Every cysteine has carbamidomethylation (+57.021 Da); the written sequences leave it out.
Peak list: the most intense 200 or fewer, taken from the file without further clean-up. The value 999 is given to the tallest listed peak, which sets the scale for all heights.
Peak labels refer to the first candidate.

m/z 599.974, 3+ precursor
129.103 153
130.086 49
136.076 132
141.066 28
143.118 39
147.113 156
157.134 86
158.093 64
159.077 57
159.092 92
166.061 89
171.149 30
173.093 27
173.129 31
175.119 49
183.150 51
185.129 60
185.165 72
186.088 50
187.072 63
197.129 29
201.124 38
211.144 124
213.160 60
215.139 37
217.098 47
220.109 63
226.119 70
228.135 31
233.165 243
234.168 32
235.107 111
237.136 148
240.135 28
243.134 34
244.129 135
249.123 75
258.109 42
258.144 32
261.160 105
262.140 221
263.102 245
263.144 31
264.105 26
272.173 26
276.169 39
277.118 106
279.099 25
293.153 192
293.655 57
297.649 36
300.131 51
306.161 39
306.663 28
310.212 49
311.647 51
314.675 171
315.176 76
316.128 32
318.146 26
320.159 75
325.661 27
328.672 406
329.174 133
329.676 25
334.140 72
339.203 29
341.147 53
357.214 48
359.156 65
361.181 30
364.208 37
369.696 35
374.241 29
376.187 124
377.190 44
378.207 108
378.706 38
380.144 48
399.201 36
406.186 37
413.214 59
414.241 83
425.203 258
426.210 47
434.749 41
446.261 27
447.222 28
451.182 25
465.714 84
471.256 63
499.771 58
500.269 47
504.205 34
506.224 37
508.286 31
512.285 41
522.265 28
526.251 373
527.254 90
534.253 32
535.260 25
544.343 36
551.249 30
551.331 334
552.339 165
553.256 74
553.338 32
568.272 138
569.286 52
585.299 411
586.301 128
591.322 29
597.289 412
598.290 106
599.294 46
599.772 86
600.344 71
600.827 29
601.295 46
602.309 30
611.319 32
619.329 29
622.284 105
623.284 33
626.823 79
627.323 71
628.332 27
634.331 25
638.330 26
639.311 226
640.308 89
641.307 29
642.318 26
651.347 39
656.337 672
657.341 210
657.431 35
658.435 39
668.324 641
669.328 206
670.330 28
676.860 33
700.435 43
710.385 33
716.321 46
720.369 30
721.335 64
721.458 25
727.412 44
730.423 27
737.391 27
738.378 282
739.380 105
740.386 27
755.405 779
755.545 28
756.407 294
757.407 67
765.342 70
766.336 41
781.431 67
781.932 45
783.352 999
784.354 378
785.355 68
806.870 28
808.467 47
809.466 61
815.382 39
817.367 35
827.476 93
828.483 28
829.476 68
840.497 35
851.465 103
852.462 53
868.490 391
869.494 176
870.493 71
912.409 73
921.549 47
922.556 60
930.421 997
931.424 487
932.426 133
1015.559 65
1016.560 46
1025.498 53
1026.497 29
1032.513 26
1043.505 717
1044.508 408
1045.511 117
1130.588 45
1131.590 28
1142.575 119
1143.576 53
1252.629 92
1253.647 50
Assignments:
  129.103 y1-H2O
  130.086 y1-NH3
  136.076 imm. Y
  147.113 y1
  158.093 internal NA-CO
  159.077 internal DA-CO
  173.093 internal AT
  185.165 internal VL-CO
  186.088 internal NA
  187.072 internal DA
  213.160 internal VL
  226.119 b2-H2O
  228.135 internal LN
  233.165 internal LF-CO
  234.168 internal LF-CO+i
  235.107 internal FD-CO
  244.129 b2
  258.109 internal DAA
  261.160 internal LF
  262.140 y2
  263.102 internal FD
  263.144 y2+i
  264.105 internal FD+i
  279.099 internal YD
  293.153 b5²⁺
  293.655 b5²⁺+i
  300.131 internal NNA
  320.159 b6-NH3²⁺
  325.661 y6-H2O²⁺
  328.672 b6²⁺
  329.174 b6²⁺+i
  329.676 b6²⁺+2i
  334.140 internal FDA
  339.203 b3-H2O
  357.214 b3
  359.156 internal DAAT
  369.696 b7-NH3²⁺
  376.187 internal LFD
  377.190 internal LFD+i
  378.207 b7²⁺
  378.706 b7²⁺+i
  380.144 internal TYD
  399.201 internal NNAV
  413.214 internal LNNA
  425.203 y3
  426.210 y3+i
  434.749 b8²⁺
  447.222 internal LFDA
  451.182 internal ATYD
  465.714 y8²⁺
  471.256 b4
  499.771 b9-NH3²⁺
  500.269 b9-NH3²⁺+i
  508.286 b9²⁺
  526.251 y4
  527.254 y4+i
  568.272 b5-NH3
  585.299 b5
  586.301 b5+i
  597.289 y5
  598.290 y5+i
  599.294 y5+2i
  638.330 b6-H2O
  639.311 b6-NH3
  656.337 b6
  657.341 b6+i
  668.324 y6
  669.328 y6+i
  670.330 y6+2i
  727.412 a7
  737.391 b7-H2O
  738.378 b7-NH3
  739.380 b7-NH3+i
  740.386 b7-NH3+2i
  755.405 b7
  756.407 b7+i
  757.407 b7+2i
  765.342 y7-H2O
  783.352 y7
  784.354 y7+i
  785.355 y7+2i
  840.497 a8
  851.465 b8-NH3
  852.462 b8-NH3+i
  868.490 b8
  869.494 b8+i
  870.493 b8+2i
  912.409 y8-H2O
  930.421 y8
  931.424 y8+i
  932.426 y8+2i
  1015.559 b9
  1016.560 b9+i
  1025.498 y9-H2O
  1026.497 y9-H2O+i
  1043.505 y9
  1044.508 y9+i
  1045.511 y9+2i
  1130.588 b10
  1131.590 b10+i
  1142.575 y10
  1143.576 y10+i
Proposed peptide: DKLNNAVLFDAATYDK [99%]
PTMs: none
Molecular formula: C80H124N20O27
Theoretical neutral mass: 1796.8945 Da
Bonds covered: 14 of 15
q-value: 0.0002

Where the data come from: Species in the dataset: Caenorhabditis briggsae and Pristionchus pacificus. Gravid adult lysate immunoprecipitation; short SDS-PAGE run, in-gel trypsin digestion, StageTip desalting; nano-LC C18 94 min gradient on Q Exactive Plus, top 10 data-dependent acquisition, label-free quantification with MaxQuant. Experimental condition: material: whole animals (gravid adults); genotype: wild type; treatment: IgG control (rabbit IgG); time: adult; extract: immunoprecipitation. Protein digestion was performed with trypsin. For these measurements the instrument was Q Exactive Plus and fragmentation was done by HCD.